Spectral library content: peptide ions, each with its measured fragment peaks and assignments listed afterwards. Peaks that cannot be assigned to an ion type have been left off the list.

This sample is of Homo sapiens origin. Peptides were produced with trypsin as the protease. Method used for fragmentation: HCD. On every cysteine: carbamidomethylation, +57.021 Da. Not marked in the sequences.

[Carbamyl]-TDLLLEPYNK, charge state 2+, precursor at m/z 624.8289
* 521.272 100 y(4)
* 373.172 76 b(3)
* 242.077 47 b(2)-H2O
* 763.399 38 y(6)
* 345.177 34 a(3)
* 261.156 29 y(2)
* 876.483 24 y(7)
* 486.257 22 b(4)
* 632.304 21 y(5)-H2O
* 129.103 21 y(1)-H2O
* 260.088 18 b(2)
* 147.113 18 y(1)
* 650.315 17 y(5)
* 136.076 15 imm Y
* 375.166 13 internal-PYN
* 504.244 10 y(4)-NH3
* 199.181 10 internal-LL-CO
* 261.124 10 internal-PY
* 424.220 10 y(3)
* 130.087 9 y(1)-NH3
* 233.129 8 internal-PY-CO
* 227.176 8 internal-LL
* 102.056 8 imm E
* 201.124 7 internal-DL-CO
* 243.134 7 internal-LE
* 244.129 6 y(2)-NH3
* 145.061 6 b(1)
* 229.118 5 internal-DL
* 503.261 5 y(4)-H2O
Posterior probability: 99%

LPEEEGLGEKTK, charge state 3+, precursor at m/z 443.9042
* 406.209 100 y(11)^3+
* 608.810 95 y(11)^2+
* 562.322 66 y(5)
* 227.104 30 internal-PE
* 129.103 21 y(1)-H2O
* 551.279 20 y(10)-H2O^2+
* 732.426 20 y(7)
* 542.210 18 internal-PEEEG
* 356.147 18 internal-PEE
* 281.665 18 y(5)^2+
* 199.109 17 internal-PE-CO
* 560.285 17 y(10)^2+
* 655.301 17 b(6)
* 990.512 14 y(9)
* 248.162 11 y(2)
* 861.476 11 y(8)
* 376.256 10 y(3)
* 599.802 9 y(11)-H2O^2+
* 485.190 9 internal-PEEE
* 627.301 9 a(6)
* 495.762 9 y(9)^2+
* 486.754 8 y(9)-H2O^2+
* 505.301 7 y(4)
* 675.408 7 y(6)
* 241.084 6 internal-EE-H2O
* 147.114 6 y(1)
* 183.150 6 a(2)
* 416.217 6 internal-GEKT
* 259.094 5 internal-EE
* 544.311 5 y(5)-H2O
* 972.500 5 y(9)-H2O
* 469.229 5 b(4)
* 231.099 5 internal-EE-CO
* 338.206 5 y(6)^2+
* 130.087 4 y(1)-NH3
* 211.145 4 b(2)
* 422.234 4 y(8)-H2O^2+
* 187.073 4 internal-EG
* 230.151 3 y(2)-H2O
* 598.276 3 b(5)
* 637.282 2 b(6)-H2O
* 366.716 2 y(7)^2+
* 143.119 2 internal-GL-CO
* 431.240 2 y(8)^2+
* 316.115 2 internal-EEG
* 171.114 2 internal-GL
Posterior probability: 99%